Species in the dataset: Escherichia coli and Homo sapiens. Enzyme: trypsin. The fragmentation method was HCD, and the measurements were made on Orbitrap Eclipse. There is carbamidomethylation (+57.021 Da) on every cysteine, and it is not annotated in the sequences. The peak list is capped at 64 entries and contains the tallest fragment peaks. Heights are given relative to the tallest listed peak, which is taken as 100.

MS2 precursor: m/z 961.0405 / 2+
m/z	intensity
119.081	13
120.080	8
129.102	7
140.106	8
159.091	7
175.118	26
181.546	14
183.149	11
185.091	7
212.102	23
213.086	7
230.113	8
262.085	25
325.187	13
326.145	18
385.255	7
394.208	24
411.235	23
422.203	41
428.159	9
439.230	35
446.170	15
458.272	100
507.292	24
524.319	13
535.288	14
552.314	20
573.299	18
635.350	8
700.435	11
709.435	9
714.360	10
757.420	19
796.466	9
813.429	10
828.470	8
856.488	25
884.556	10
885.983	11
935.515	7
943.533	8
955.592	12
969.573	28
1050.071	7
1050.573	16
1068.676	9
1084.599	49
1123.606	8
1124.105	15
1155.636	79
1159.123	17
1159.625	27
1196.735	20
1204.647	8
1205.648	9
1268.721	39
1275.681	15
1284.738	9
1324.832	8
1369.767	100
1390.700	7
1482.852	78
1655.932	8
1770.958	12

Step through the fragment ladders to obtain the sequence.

The neutral mass of the precursor (m/z 961.0405, 2+) is 1920.066 Da.

y ions in order from the C-terminus, measured from water plus a proton (19.018):
y1 175.118: +156.100 = R
y? 458.272: +283.154 = a gap, left open
y? 573.299: +115.027 = D
y? 757.420: +184.121 = a gap that fits A + L/I (order open)
y? 856.488: +99.068 = V
y? 969.573: +113.085 = L/I
y? 1084.599: +115.026 = D
y? 1155.636: +71.037 = A
y? 1268.721: +113.085 = L/I
y? 1369.767: +101.046 = T
y? 1482.852: +113.085 = L/I
The gap from the last y ion to the whole peptide (MH+) is 438.22, which corresponds to a gap, left open

Reading from the N-terminal end, the b series starts at a proton (1.007):
b? 212.102: +211.095 = a gap that fits N + P (order open)
b? 326.145: +114.043 = N
b? 439.230: +113.085 = L/I
b? 552.314: +113.084 = L/I

Combined: <211.095>NLLTLADLV<184.121>D<283.154>R. These steps give only the mass of each gap. Leu and Ile weigh the same, so both are written L.

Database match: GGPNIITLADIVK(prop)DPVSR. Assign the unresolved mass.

- GGP: calculated 211.096, observed 211.095
- K(prop): calculated 184.121, observed 184.121
- PVS: calculated 283.153, observed 283.154
Peptide mass: 1920.068 Da (calculated).

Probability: 90%
Fragment annotation: 175.118 (y1+) | 185.091 (int(DP-CO)) | 212.102 (b3+) | 213.086 (int(DP)) | 325.187 (int(PNI)) | 326.145 (b4+) | 411.235 (a5+) | 422.203 (b5-NH3+) | 439.230 (b5+) | 458.272 (y4+) | 524.319 (a6+) | 535.288 (b6-NH3+) | 552.314 (b6+) | 573.299 (y5+) | 635.350 (b7-H2O+) | 757.420 (y6+) | 856.488 (y7+) | 969.573 (y8+) | 1084.599 (y9+) | 1155.636 (y10+) | 1268.721 (y11+) | 1369.767 (y12+) | 1482.852 (y13+)